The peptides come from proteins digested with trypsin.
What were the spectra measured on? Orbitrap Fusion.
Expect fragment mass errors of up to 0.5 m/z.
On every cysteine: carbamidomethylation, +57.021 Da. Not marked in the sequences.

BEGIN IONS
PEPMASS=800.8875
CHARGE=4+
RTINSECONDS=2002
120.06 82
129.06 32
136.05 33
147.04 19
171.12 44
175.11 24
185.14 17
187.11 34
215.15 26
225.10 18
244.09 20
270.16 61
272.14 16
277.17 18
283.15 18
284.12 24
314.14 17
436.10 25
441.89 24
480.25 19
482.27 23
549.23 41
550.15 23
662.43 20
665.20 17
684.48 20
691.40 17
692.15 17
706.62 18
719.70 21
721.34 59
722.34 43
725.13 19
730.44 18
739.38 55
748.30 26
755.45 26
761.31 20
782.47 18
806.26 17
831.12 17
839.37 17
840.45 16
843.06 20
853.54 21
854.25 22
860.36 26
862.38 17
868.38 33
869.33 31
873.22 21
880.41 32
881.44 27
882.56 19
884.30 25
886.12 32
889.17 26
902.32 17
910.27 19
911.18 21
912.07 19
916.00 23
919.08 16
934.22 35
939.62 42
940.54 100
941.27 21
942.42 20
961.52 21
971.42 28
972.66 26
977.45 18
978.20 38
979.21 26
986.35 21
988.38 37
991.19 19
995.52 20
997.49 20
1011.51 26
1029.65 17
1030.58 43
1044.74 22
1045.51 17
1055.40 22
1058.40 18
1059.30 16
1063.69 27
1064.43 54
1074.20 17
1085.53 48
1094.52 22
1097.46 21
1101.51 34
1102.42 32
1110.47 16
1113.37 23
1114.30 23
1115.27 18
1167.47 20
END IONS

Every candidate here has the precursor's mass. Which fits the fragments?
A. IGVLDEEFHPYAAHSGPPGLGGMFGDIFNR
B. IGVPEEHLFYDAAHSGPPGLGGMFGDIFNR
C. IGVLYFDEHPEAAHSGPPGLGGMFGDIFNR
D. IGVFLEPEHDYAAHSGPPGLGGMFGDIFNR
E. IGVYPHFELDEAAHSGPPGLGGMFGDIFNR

Answer C: IGVLYFDEHPEAAHSGPPGLGGMFGDIFNR. b and y ions matched: 22 for A, 22 for B, 26 for C, 21 for D and 21 for E.

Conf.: very strong
Peak identities:
m/z 120.06: F immonium
m/z 136.05: Y immonium
m/z 171.12: b_2
m/z 175.11: y_1
m/z 270.16: b_3
m/z 272.14: y_2-NH3
m/z 436.10: y_3
m/z 549.23: y_4
m/z 721.34: y_6
m/z 739.38: y_14^2
m/z 853.54: b_16-H2O^2
m/z 862.38: b_16^2
m/z 868.38: y_7
m/z 880.41: y_17^2
m/z 886.12: y_25^3
m/z 911.18: b_17^2
m/z 988.38: b_19^2
m/z 1044.74: b_20^2
m/z 1064.43: y_21^2
m/z 1101.51: b_22^2
m/z 1113.37: y_10